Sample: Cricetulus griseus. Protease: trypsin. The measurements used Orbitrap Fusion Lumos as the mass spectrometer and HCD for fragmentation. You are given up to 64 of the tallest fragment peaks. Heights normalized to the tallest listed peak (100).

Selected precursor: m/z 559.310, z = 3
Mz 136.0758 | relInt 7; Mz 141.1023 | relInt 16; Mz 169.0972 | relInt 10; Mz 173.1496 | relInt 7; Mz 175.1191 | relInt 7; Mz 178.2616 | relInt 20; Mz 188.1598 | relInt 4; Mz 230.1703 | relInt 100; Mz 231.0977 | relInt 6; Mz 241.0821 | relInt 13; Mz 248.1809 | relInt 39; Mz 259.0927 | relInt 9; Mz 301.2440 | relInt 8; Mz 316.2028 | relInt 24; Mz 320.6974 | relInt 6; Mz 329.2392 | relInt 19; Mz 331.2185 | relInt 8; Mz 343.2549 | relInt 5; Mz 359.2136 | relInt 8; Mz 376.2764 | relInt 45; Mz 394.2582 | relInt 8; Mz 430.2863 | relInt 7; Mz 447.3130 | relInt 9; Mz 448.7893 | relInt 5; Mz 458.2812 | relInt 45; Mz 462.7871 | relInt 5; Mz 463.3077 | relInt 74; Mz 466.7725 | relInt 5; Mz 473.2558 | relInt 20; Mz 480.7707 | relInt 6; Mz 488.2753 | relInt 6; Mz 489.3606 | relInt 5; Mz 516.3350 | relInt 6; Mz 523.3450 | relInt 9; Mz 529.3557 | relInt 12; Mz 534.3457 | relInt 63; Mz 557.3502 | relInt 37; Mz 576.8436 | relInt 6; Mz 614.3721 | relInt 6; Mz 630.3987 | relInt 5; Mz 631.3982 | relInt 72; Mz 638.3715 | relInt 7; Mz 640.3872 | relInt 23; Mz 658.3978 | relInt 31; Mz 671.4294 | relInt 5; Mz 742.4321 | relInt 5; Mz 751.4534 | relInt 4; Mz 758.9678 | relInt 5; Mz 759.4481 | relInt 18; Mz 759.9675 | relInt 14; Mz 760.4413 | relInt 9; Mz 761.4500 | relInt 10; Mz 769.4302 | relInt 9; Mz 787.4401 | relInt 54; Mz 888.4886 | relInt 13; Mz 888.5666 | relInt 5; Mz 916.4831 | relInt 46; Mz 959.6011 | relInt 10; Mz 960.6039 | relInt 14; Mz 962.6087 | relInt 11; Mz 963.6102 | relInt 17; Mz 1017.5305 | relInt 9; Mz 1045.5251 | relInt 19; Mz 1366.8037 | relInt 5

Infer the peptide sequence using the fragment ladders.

Since the precursor at m/z 559.310 has charge 3+, its neutral mass is 1674.908 Da.

y series, read from the C-terminus, beginning at water plus a proton (19.018):
y1 376.2764: +357.2586 = K(+229.16)
y2 463.3077: +87.0313 = S
y3 534.3457: +71.0380 = A
y4 631.3982: +97.0525 = P
y5 760.4413: +129.0431 = E
Beyond the last y ion, up to the whole peptide (MH+): 915.47 = unidentified residues

Here is the b series, read from the N-terminus and starting from a proton (1.007):
b1 329.2392: +328.2319 = V with the terminal +229.16
b2 458.2812: +129.0420 = E
b3 557.3502: +99.0690 = V
b4 658.3978: +101.0476 = T
b5 787.4401: +129.0423 = E
b6 916.4831: +129.0430 = E
b7 1045.5251: +129.0420 = E

The matched peptide is (tmt)-VEVTEEEPASK(tmt), calculated mass 1674.908 Da.

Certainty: 99%
Explained peaks:
m/z 376.2764: y1 +K(tmt)
m/z 463.3077: y2 +S
m/z 534.3457: y3 +A
m/z 631.3982: y4 +P
m/z 316.2028: y4²⁺
m/z 760.4413: y5 +E
m/z 329.2392: b1 +(tmt)-V
m/z 458.2812: b2 +E
m/z 557.3502: b3 +V
m/z 658.3978: b4 +T
m/z 787.4401: b5 +E
m/z 916.4831: b6 +E
m/z 1045.5251: b7 +E
m/z 516.3350: y3-H2O
m/z 614.3721: y4-NH3
m/z 742.4321: y5-H2O
m/z 640.3872: b4-H2O
m/z 769.4302: b5-H2O
m/z 301.2440: a1
m/z 430.2863: a2
m/z 529.3557: a3
m/z 630.3987: a4
m/z 759.4481: a5
m/z 888.4886: a6
m/z 1017.5305: a7
m/z 141.1023: int. PA-CO
m/z 169.0972: int. PA
m/z 231.0977: int. TE
m/z 241.0821: int. EE-H2O
m/z 259.0927: int. EE
m/z 230.1703: cleaved tag